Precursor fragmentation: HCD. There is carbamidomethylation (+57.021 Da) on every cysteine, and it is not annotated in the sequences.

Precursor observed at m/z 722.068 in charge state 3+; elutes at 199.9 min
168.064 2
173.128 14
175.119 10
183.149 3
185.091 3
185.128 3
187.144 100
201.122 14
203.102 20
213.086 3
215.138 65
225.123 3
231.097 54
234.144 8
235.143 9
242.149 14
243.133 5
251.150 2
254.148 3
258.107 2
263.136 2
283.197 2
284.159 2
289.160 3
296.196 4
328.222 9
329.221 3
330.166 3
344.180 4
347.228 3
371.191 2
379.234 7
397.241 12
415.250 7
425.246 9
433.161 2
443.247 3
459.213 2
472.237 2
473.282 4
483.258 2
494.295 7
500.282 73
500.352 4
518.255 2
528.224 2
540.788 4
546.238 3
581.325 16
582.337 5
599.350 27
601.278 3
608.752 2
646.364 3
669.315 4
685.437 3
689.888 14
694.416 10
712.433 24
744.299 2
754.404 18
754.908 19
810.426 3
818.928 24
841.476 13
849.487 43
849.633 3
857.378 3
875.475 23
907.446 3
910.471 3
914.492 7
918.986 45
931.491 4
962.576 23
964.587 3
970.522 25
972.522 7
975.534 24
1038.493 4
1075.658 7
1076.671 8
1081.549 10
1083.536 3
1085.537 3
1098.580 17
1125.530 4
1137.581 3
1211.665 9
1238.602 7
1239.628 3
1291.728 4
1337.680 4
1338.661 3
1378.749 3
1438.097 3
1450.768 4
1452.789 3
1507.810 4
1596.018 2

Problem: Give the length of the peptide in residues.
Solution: Number of residues: 19.

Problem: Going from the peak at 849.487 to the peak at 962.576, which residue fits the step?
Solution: Spacing 113.089 -> leucine or isoleucine (L/I), residue mass 113.084.

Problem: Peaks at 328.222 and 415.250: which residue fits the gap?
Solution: Observed 87.028, residue mass 87.032, matched to serine (S).

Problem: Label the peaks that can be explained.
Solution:
175.12	y1
500.28	y4
599.35	y5
712.43	y6
849.49	y7
425.25	y7++
962.58	y8
1075.66	y9
1291.73	y11
646.36	y11++
1378.75	y12
689.89	y12++
1507.81	y13
754.40	y13++
818.93	y14++
875.48	y15++
918.99	y16++
975.53	y17++
215.14	b2
328.22	b3
415.25	b4
483.26	y4-NH3
694.42	y6-H2O
473.28	y8-NH3++
810.43	y14-NH3++
910.47	y16-NH3++
397.24	b4-H2O
187.14	a2
173.13	LS-CO internal
201.12	LS internal
225.12	LE-H2O internal
243.13	LE internal
251.15	LH internal
296.20	VPV internal
330.17	SLE internal
443.25	LSLE internal
754.91	y13++ 13C
1076.67	y9 13C

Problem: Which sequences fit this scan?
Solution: TLLSLEESSELLHLVPVER - 0.99

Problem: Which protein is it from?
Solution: Small subunit processome component 20 homolog (UTP20, O75691), residues 570 to 588.

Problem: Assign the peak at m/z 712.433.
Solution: Ion: y6. m/z: 712.433. Corresponds to the last 6 residues (LVPVER), charge 1+.